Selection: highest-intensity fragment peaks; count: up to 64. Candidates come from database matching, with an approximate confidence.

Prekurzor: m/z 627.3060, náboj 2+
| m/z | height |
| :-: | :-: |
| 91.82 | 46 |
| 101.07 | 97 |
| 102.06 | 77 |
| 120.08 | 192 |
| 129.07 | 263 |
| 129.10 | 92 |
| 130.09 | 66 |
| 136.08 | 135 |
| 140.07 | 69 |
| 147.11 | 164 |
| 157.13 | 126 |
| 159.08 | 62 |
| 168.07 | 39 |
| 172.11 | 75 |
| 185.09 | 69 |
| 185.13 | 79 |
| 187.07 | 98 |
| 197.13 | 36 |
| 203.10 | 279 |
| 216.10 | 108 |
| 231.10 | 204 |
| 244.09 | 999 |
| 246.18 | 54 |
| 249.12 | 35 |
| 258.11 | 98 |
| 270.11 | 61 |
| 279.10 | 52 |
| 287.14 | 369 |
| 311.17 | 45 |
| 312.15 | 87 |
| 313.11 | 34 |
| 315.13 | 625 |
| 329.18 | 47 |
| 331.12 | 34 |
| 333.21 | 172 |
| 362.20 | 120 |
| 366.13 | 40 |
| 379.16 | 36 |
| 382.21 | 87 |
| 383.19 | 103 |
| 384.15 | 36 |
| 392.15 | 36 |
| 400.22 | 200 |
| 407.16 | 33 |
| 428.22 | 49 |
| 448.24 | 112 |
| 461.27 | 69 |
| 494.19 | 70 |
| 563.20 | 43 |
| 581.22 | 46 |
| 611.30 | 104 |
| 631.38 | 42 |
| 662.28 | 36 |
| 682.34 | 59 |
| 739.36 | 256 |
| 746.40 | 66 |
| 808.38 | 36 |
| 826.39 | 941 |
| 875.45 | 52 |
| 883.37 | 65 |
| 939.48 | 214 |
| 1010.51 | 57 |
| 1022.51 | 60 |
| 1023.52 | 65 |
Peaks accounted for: 101.07 is a2 | 129.07 is b2 | 129.10 is y1-H2O | 130.09 is y1-NH3 | 136.08 is Y immonium | 147.11 is y1 | 157.13 is AI-CO internal | 159.08 is DA-CO internal | 185.13 is AI internal | 187.07 is DA internal | 216.10 is a3 | 244.09 is b3 | 246.18 is y2 | 279.10 is YD internal | 287.14 is a4 | 315.13 is b4 | 329.18 is AISG internal | 333.21 is y3 | 366.13 is YDS internal | 379.16 is SGAY internal | 400.22 is a5 | 407.16 is GAYD internal | 428.22 is b5 | 448.24 is y4 | 611.30 is y5 | 682.34 is y6 | 739.36 is y7 | 808.38 is y8-H2O | 826.39 is y8 | 939.48 is y9 | 1010.51 is y10
Proposed peptide: AGDAISGAYDSVK [0.99]
Elemental formula: C53H84N14O21; Calculated monoisotopic mass: 1252.5935 Da; Precursor mass error: +3.1 ppm; Matched intensity: 70%; Neutral mass: 1252.597 Da; Order taken from the database: A1-G2

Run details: Cleavage enzyme: trypsin. Fragmentation technique: HCD.